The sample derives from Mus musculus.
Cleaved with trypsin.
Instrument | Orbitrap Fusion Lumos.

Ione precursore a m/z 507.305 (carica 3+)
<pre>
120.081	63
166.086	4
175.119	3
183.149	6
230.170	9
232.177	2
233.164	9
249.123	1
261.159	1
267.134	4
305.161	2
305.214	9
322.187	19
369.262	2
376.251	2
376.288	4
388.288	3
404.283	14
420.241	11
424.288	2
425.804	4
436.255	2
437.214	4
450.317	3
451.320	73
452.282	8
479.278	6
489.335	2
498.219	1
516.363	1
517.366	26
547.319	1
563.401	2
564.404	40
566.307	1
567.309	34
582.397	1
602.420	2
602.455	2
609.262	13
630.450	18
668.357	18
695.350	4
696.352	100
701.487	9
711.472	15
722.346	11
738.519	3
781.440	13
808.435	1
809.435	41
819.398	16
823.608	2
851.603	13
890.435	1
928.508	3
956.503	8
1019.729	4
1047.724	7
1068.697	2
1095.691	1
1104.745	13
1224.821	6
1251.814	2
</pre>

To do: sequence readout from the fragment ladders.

At charge 3+, a precursor m/z of 507.305 gives a neutral mass of 1518.893 Da.

In the y series, reading runs from the C-terminus and begins at water plus a proton (19.018):
y1 451.320: +432.302 = K(+304.21)
y2 564.404: +113.084 = L/I
y3 711.472: +147.068 = F
MH+ exceeds the last y ion by 808.43, corresponding to an unassigned stretch

For the b series, read from the N-terminus and start from a proton (1.007):
b1 452.282: +451.275 = F with the terminal +304.21
b2 567.309: +115.027 = D
b3 696.352: +129.043 = E
b4 809.435: +113.083 = L/I
b5 956.503: +147.068 = F
From the final b ion to the whole peptide (MH+ minus water): 545.39 = tentatively K(+304.21) + L/I, order unknown

The matching peptide is (+304.21)-FDEIFLK(+304.21); 1518.894 Da is its calculated mass. The mass differences alone cannot distinguish L from I.

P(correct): 99%
Annotation:
* 120.081 = imm. F
* 233.164 = int IF-CO
* 261.159 = int IF
* 305.214 = whole tag
* 424.288 = a1
* 451.320 = y1
* 452.282 = b1
* 564.404 = y2
* 567.309 = b2
* 668.357 = a3
* 696.352 = b3
* 711.472 = y3
* 781.440 = a4
* 809.435 = b4
* 928.508 = a5
* 956.503 = b5